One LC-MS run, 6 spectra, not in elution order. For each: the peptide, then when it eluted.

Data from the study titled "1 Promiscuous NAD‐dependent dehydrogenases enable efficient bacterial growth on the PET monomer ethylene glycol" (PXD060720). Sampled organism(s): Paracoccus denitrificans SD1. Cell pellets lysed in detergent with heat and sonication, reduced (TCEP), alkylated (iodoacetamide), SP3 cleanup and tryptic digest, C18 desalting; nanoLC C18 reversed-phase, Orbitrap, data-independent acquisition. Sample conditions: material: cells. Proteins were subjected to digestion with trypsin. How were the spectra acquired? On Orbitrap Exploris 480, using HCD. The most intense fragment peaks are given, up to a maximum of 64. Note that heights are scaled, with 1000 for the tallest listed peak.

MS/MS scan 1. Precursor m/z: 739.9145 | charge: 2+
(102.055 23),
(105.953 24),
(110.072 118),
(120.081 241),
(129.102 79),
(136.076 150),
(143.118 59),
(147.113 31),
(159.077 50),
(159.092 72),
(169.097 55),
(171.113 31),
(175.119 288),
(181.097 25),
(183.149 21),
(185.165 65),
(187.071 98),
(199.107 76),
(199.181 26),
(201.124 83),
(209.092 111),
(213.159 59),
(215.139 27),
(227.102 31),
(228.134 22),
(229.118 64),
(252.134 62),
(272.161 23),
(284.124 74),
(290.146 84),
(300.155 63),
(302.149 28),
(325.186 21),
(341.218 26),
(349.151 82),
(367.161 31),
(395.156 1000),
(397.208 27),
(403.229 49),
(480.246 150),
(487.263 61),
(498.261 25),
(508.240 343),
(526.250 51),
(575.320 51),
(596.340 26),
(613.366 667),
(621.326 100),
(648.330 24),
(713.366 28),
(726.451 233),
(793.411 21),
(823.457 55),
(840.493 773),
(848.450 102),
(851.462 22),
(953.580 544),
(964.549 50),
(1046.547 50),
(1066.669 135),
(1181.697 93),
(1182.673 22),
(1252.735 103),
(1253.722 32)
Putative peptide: EPADLLNLPLLDR [0.99]
Annotated peaks:
(102.055 23) [a1],
(105.953 24) [unassigned],
(110.072 118) [unassigned],
(120.081 241) [unassigned],
(129.102 79) [unassigned],
(136.076 150) [unassigned],
(143.118 59) [unassigned],
(147.113 31) [unassigned],
(159.077 50) [internal AD-CO],
(159.092 72) [unassigned],
(169.097 55) [internal PA],
(171.113 31) [unassigned],
(175.119 288) [y1],
(181.097 25) [unassigned],
(183.149 21) [unassigned],
(185.165 65) [unassigned],
(187.071 98) [internal AD],
(199.107 76) [a2],
(199.181 26) [unassigned],
(201.124 83) [internal DL-CO],
(209.092 111) [b2-H2O],
(213.159 59) [unassigned],
(215.139 27) [unassigned],
(227.102 31) [b2],
(228.134 22) [internal LN],
(229.118 64) [internal DL],
(252.134 62) [unassigned],
(272.161 23) [unassigned],
(284.124 74) [internal PAD],
(290.146 84) [y2],
(300.155 63) [internal ADL],
(302.149 28) [unassigned],
(325.186 21) [internal NLP],
(341.218 26) [internal LLN],
(349.151 82) [unassigned],
(367.161 31) [unassigned],
(395.156 1000) [b4-H2O],
(397.208 27) [internal PADL],
(403.229 49) [y3],
(480.246 150) [unassigned],
(487.263 61) [unassigned],
(498.261 25) [unassigned],
(508.240 343) [b5-H2O],
(526.250 51) [b5],
(575.320 51) [unassigned],
(596.340 26) [y5-NH3],
(613.366 667) [y5],
(621.326 100) [b6-H2O],
(648.330 24) [unassigned],
(713.366 28) [unassigned],
(726.451 233) [y6],
(793.411 21) [unassigned],
(823.457 55) [y7-NH3],
(840.493 773) [y7],
(848.450 102) [b8-H2O],
(851.462 22) [unassigned],
(953.580 544) [y8],
(964.549 50) [unassigned],
(1046.547 50) [unassigned],
(1066.669 135) [y9],
(1181.697 93) [y10],
(1182.673 22) [unassigned],
(1252.735 103) [y11],
(1253.722 32) [unassigned]
RT: 97.2 min

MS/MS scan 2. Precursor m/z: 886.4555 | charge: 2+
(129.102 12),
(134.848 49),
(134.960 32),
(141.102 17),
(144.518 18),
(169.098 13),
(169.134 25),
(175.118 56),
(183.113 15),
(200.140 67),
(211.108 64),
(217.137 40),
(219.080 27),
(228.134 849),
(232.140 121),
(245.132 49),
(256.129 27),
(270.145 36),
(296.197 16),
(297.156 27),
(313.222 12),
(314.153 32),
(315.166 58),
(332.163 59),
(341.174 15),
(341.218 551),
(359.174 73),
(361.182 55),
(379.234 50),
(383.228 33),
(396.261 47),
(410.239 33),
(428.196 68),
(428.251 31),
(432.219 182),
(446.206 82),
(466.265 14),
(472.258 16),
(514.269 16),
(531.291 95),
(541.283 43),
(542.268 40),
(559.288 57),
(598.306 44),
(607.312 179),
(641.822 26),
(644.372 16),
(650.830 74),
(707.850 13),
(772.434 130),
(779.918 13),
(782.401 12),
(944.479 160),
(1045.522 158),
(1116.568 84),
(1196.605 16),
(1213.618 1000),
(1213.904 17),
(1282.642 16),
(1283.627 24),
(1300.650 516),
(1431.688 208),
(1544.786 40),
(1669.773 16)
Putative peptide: INLMSPATGDQLVAEGR [0.99]
Annotated peaks:
(129.102 12) [unassigned],
(134.848 49) [unassigned],
(134.960 32) [unassigned],
(141.102 17) [internal PA-CO],
(144.518 18) [unassigned],
(169.098 13) [internal PA],
(169.134 25) [unassigned],
(175.118 56) [y1],
(183.113 15) [unassigned],
(200.140 67) [a2],
(211.108 64) [b2-NH3],
(217.137 40) [internal LM-CO],
(219.080 27) [internal MS],
(228.134 849) [b2],
(232.140 121) [y2],
(245.132 49) [internal LM],
(256.129 27) [internal SPA],
(270.145 36) [internal PAT],
(296.197 16) [unassigned],
(297.156 27) [unassigned],
(313.222 12) [a3],
(314.153 32) [internal LMS-H2O],
(315.166 58) [unassigned],
(332.163 59) [internal LMS],
(341.174 15) [unassigned],
(341.218 551) [b3],
(359.174 73) [internal NLM],
(361.182 55) [y3],
(379.234 50) [unassigned],
(383.228 33) [unassigned],
(396.261 47) [unassigned],
(410.239 33) [unassigned],
(428.196 68) [unassigned],
(428.251 31) [unassigned],
(432.219 182) [y4],
(446.206 82) [internal NLMS],
(466.265 14) [unassigned],
(472.258 16) [b4],
(514.269 16) [unassigned],
(531.291 95) [y5],
(541.283 43) [b5-H2O],
(542.268 40) [b5-NH3],
(559.288 57) [b5],
(598.306 44) [y12-H2O^2],
(607.312 179) [y12^2],
(641.822 26) [y13-H2O^2],
(644.372 16) [y6],
(650.830 74) [y13^2],
(707.850 13) [unassigned],
(772.434 130) [y7],
(779.918 13) [unassigned],
(782.401 12) [unassigned],
(944.479 160) [y9],
(1045.522 158) [y10],
(1116.568 84) [y11],
(1196.605 16) [unassigned],
(1213.618 1000) [y12],
(1213.904 17) [unassigned],
(1282.642 16) [y13-H2O],
(1283.627 24) [y13-NH3],
(1300.650 516) [y13],
(1431.688 208) [y14],
(1544.786 40) [y15],
(1669.773 16) [unassigned]
RT: 63.9 min

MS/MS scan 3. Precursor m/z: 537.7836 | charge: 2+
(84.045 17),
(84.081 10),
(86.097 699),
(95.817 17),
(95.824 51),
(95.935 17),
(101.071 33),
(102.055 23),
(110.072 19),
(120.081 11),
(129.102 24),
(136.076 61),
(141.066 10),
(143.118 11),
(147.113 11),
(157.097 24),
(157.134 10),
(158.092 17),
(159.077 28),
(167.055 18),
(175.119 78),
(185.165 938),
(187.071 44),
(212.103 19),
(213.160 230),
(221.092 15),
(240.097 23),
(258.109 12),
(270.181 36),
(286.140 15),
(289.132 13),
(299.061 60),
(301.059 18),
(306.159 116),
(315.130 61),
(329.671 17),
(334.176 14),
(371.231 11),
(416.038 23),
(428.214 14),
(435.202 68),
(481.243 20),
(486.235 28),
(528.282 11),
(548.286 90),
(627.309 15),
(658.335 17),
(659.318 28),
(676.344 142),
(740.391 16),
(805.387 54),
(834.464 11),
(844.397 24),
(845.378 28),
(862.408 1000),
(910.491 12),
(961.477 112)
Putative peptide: LVGEQIEMR [0.99]
Annotated peaks:
(84.045 17) [Imm-E-H2O],
(84.081 10) [unassigned],
(86.097 699) [Imm-L/I],
(95.817 17) [unassigned],
(95.824 51) [unassigned],
(95.935 17) [unassigned],
(101.071 33) [Imm-Q],
(102.055 23) [Imm-E],
(110.072 19) [unassigned],
(120.081 11) [unassigned],
(129.102 24) [internal VG-CO],
(136.076 61) [unassigned],
(141.066 10) [unassigned],
(143.118 11) [unassigned],
(147.113 11) [unassigned],
(157.097 24) [internal VG],
(157.134 10) [unassigned],
(158.092 17) [y1-NH3],
(159.077 28) [internal GE-CO],
(167.055 18) [unassigned],
(175.119 78) [y1],
(185.165 938) [a2],
(187.071 44) [internal GE],
(212.103 19) [unassigned],
(213.160 230) [b2],
(221.092 15) [unassigned],
(240.097 23) [internal EQ-H2O],
(258.109 12) [internal EQ],
(270.181 36) [b3],
(286.140 15) [internal VGE],
(289.132 13) [y2-NH3],
(299.061 60) [unassigned],
(301.059 18) [unassigned],
(306.159 116) [y2],
(315.130 61) [internal GEQ],
(329.671 17) [y5-H2O^2],
(334.176 14) [unassigned],
(371.231 11) [unassigned],
(416.038 23) [unassigned],
(428.214 14) [internal GEQI],
(435.202 68) [y3],
(481.243 20) [y8^2],
(486.235 28) [unassigned],
(528.282 11) [unassigned],
(548.286 90) [y4],
(627.309 15) [unassigned],
(658.335 17) [y5-H2O],
(659.318 28) [y5-NH3],
(676.344 142) [y5],
(740.391 16) [unassigned],
(805.387 54) [y6],
(834.464 11) [unassigned],
(844.397 24) [y7-H2O],
(845.378 28) [y7-NH3],
(862.408 1000) [y7],
(910.491 12) [unassigned],
(961.477 112) [y8]
RT: 35.4 min

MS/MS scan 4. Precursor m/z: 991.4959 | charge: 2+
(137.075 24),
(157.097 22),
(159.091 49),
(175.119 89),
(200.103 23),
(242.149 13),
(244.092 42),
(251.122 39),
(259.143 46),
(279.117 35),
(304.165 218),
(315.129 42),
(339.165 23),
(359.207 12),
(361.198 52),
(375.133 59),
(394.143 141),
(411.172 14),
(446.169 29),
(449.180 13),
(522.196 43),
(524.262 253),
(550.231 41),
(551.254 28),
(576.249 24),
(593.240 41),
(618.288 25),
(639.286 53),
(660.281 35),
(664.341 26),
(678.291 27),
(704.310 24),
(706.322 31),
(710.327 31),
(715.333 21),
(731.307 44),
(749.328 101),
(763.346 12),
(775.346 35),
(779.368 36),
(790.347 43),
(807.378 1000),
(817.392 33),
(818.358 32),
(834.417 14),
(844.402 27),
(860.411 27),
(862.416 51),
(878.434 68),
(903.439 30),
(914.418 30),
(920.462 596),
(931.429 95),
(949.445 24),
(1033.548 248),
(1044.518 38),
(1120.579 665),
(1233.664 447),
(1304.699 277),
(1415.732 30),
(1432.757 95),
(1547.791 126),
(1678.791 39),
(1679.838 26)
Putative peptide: GVFMDQALSILPADYWR [0.99]
Annotated peaks:
(137.075 24) [unassigned],
(157.097 22) [b2],
(159.091 49) [Imm-W],
(175.119 89) [y1],
(200.103 23) [internal QA],
(242.149 13) [unassigned],
(244.092 42) [internal DQ],
(251.122 39) [internal FM-CO],
(259.143 46) [unassigned],
(279.117 35) [internal FM],
(304.165 218) [b3],
(315.129 42) [internal DQA],
(339.165 23) [unassigned],
(359.207 12) [unassigned],
(361.198 52) [y2],
(375.133 59) [internal MDQ],
(394.143 141) [internal FMD],
(411.172 14) [unassigned],
(446.169 29) [internal MDQA],
(449.180 13) [unassigned],
(522.196 43) [unassigned],
(524.262 253) [y3],
(550.231 41) [b5],
(551.254 28) [unassigned],
(576.249 24) [unassigned],
(593.240 41) [unassigned],
(618.288 25) [unassigned],
(639.286 53) [y4],
(660.281 35) [b6-H2O],
(664.341 26) [unassigned],
(678.291 27) [b6],
(704.310 24) [unassigned],
(706.322 31) [unassigned],
(710.327 31) [y5],
(715.333 21) [unassigned],
(731.307 44) [unassigned],
(749.328 101) [b7],
(763.346 12) [unassigned],
(775.346 35) [unassigned],
(779.368 36) [unassigned],
(790.347 43) [y6-NH3],
(807.378 1000) [y6],
(817.392 33) [unassigned],
(818.358 32) [unassigned],
(834.417 14) [a8],
(844.402 27) [b8-H2O],
(860.411 27) [unassigned],
(862.416 51) [b8],
(878.434 68) [unassigned],
(903.439 30) [y7-NH3],
(914.418 30) [unassigned],
(920.462 596) [y7],
(931.429 95) [b9-H2O],
(949.445 24) [b9],
(1033.548 248) [y8],
(1044.518 38) [b10-H2O],
(1120.579 665) [y9],
(1233.664 447) [y10],
(1304.699 277) [y11],
(1415.732 30) [y12-NH3],
(1432.757 95) [y12],
(1547.791 126) [y13],
(1678.791 39) [unassigned],
(1679.838 26) [unassigned]
RT: 106.0 min

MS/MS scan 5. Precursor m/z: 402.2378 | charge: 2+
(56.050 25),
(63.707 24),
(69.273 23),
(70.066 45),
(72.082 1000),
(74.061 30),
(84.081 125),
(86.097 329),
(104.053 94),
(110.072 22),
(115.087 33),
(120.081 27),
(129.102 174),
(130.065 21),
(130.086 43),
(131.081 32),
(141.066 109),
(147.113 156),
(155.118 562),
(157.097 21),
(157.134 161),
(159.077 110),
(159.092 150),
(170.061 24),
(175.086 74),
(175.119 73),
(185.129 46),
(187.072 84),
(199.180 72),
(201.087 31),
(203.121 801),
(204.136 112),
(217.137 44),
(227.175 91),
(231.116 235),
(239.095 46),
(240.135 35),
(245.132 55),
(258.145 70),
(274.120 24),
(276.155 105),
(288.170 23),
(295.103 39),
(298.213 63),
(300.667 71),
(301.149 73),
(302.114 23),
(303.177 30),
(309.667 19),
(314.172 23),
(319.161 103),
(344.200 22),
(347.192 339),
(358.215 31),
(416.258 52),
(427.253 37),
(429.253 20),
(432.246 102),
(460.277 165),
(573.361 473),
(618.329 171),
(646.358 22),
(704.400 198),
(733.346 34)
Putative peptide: VMLIAEK [0.99]
Annotated peaks:
(56.050 25) [unassigned],
(63.707 24) [unassigned],
(69.273 23) [unassigned],
(70.066 45) [unassigned],
(72.082 1000) [Imm-V],
(74.061 30) [unassigned],
(84.081 125) [Imm-K-NH3],
(86.097 329) [Imm-L/I],
(104.053 94) [Imm-M],
(110.072 22) [unassigned],
(115.087 33) [unassigned],
(120.081 27) [unassigned],
(129.102 174) [y1-H2O],
(130.065 21) [unassigned],
(130.086 43) [y1-NH3],
(131.081 32) [unassigned],
(141.066 109) [unassigned],
(147.113 156) [y1],
(155.118 562) [unassigned],
(157.097 21) [unassigned],
(157.134 161) [internal IA-CO],
(159.077 110) [unassigned],
(159.092 150) [unassigned],
(170.061 24) [unassigned],
(175.086 74) [unassigned],
(175.119 73) [unassigned],
(185.129 46) [internal IA],
(187.072 84) [unassigned],
(199.180 72) [internal LI-CO],
(201.087 31) [internal AE],
(203.121 801) [a2],
(204.136 112) [unassigned],
(217.137 44) [internal ML-CO],
(227.175 91) [internal LI],
(231.116 235) [b2],
(239.095 46) [unassigned],
(240.135 35) [unassigned],
(245.132 55) [internal ML],
(258.145 70) [y2-H2O],
(274.120 24) [unassigned],
(276.155 105) [y2],
(288.170 23) [unassigned],
(295.103 39) [unassigned],
(298.213 63) [internal LIA],
(300.667 71) [unassigned],
(301.149 73) [unassigned],
(302.114 23) [unassigned],
(303.177 30) [unassigned],
(309.667 19) [unassigned],
(314.172 23) [internal IAE],
(319.161 103) [unassigned],
(344.200 22) [b3],
(347.192 339) [y3],
(358.215 31) [internal MLI],
(416.258 52) [unassigned],
(427.253 37) [internal LIAE],
(429.253 20) [internal MLIA],
(432.246 102) [unassigned],
(460.277 165) [y4],
(573.361 473) [y5],
(618.329 171) [unassigned],
(646.358 22) [unassigned],
(704.400 198) [y6],
(733.346 34) [unassigned]
RT: 34.7 min

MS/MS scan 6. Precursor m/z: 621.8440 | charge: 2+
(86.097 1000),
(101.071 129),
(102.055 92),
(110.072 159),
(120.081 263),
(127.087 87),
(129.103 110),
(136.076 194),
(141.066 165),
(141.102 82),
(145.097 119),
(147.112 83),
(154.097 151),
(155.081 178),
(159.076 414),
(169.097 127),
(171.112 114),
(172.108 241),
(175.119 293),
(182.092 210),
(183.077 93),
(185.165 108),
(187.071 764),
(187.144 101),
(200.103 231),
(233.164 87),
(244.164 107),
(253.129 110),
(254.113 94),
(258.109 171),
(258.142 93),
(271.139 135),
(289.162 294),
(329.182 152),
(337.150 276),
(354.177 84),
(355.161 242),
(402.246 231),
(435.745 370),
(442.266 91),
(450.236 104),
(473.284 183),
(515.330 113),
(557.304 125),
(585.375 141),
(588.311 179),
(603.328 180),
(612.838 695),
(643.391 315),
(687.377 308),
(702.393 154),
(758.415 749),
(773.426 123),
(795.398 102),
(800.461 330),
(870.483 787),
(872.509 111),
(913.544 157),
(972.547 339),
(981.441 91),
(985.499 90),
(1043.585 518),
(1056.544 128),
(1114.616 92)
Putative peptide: QAATIDQLLGGR [0.99]
Annotated peaks:
(86.097 1000) [Imm-L/I],
(101.071 129) [a1],
(102.055 92) [unassigned],
(110.072 159) [unassigned],
(120.081 263) [unassigned],
(127.087 87) [unassigned],
(129.103 110) [unassigned],
(136.076 194) [unassigned],
(141.066 165) [unassigned],
(141.102 82) [unassigned],
(145.097 119) [unassigned],
(147.112 83) [unassigned],
(154.097 151) [unassigned],
(155.081 178) [unassigned],
(159.076 414) [unassigned],
(169.097 127) [unassigned],
(171.112 114) [internal LG],
(172.108 241) [a2],
(175.119 293) [y1],
(182.092 210) [b2-H2O],
(183.077 93) [b2-NH3],
(185.165 108) [unassigned],
(187.071 764) [unassigned],
(187.144 101) [unassigned],
(200.103 231) [b2],
(233.164 87) [unassigned],
(244.164 107) [unassigned],
(253.129 110) [b3-H2O],
(254.113 94) [b3-NH3],
(258.109 171) [unassigned],
(258.142 93) [unassigned],
(271.139 135) [b3],
(289.162 294) [y3],
(329.182 152) [unassigned],
(337.150 276) [unassigned],
(354.177 84) [b4-H2O],
(355.161 242) [b4-NH3],
(402.246 231) [y4],
(435.745 370) [unassigned],
(442.266 91) [unassigned],
(450.236 104) [unassigned],
(473.284 183) [unassigned],
(515.330 113) [y5],
(557.304 125) [unassigned],
(585.375 141) [unassigned],
(588.311 179) [unassigned],
(603.328 180) [unassigned],
(612.838 695) [precursor-H2O^2],
(643.391 315) [y6],
(687.377 308) [unassigned],
(702.393 154) [unassigned],
(758.415 749) [y7],
(773.426 123) [unassigned],
(795.398 102) [unassigned],
(800.461 330) [unassigned],
(870.483 787) [unassigned],
(872.509 111) [unassigned],
(913.544 157) [unassigned],
(972.547 339) [y9],
(981.441 91) [unassigned],
(985.499 90) [unassigned],
(1043.585 518) [y10],
(1056.544 128) [unassigned],
(1114.616 92) [y11]
Likely interfering peptide: GEADPAVEWLR/2 at m/z 621.81, with b2 187.071, b3 258.109, y4 603.328, y5 702.393, y6 773.426, y7 870.483, y9 1056.544
RT: 62.2 min